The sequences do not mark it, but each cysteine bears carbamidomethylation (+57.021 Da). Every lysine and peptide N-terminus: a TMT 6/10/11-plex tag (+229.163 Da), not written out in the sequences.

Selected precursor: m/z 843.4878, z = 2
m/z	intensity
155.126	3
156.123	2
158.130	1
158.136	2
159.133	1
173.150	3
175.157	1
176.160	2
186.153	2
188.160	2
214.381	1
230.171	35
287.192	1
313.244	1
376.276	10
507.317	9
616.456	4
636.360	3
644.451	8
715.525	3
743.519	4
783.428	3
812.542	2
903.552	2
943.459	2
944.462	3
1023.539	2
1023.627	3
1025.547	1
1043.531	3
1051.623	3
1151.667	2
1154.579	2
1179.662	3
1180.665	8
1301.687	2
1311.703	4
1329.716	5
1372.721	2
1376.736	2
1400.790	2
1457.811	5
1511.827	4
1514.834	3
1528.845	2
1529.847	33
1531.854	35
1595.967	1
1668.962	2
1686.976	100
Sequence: GKVCFEMK
Estimated probability: 0.99
Next best: none in contention
Mods: only the fixed ones
Chemical formula: C67[13C]12H131N14[15N]3O18S2
Calculated monoisotopic mass: 1684.9613 Da
Share of listed intensity explained: 26%
Bonds covered: 7 of 7
From protein: Heterogeneous nuclear ribonucleoprotein U (HNRNPU, Q00839)
Residues whose order the peaks leave open: none
Peak labels:
155.126	3	unknown
156.123	2	unknown
158.130	1	unknown
158.136	2	unknown
159.133	1	unknown
173.150	3	unknown
175.157	1	unknown
176.160	2	unknown
186.153	2	unknown
188.160	2	unknown
214.381	1	unknown
230.171	35	tag ion
287.192	1	b1
313.244	1	unknown
376.276	10	y1
507.317	9	y2
616.456	4	a2
636.360	3	y3
644.451	8	b2
715.525	3	a3
743.519	4	b3
783.428	3	y4
812.542	2	unknown
903.552	2	b4
943.459	2	y5
944.462	3	unknown
1023.539	2	unknown
1023.627	3	unknown
1025.547	1	unknown
1043.531	3	unknown
1051.623	3	unknown
1151.667	2	a6
1154.579	2	unknown
1179.662	3	b6
1180.665	8	unknown
1301.687	2	unknown
1311.703	4	unknown
1329.716	5	unknown
1372.721	2	unknown
1376.736	2	unknown
1400.790	2	unknown
1457.811	5	unknown
1511.827	4	unknown
1514.834	3	unknown
1528.845	2	unknown
1529.847	33	unknown
1531.854	35	unknown
1595.967	1	unknown
1668.962	2	unknown
1686.976	100	unknown

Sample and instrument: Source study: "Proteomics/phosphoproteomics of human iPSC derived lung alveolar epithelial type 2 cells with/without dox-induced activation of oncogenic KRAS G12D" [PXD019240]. Sample: Homo sapiens. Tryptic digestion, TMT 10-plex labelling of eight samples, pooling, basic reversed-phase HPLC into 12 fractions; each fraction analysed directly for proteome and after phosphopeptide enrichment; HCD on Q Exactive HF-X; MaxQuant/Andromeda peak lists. The proteins were cleaved with trypsin. The peptides were measured on Q Exactive HF-X. Peaks come from MaxQuant's processed lists, in which most multiply charged fragments are given as 1+.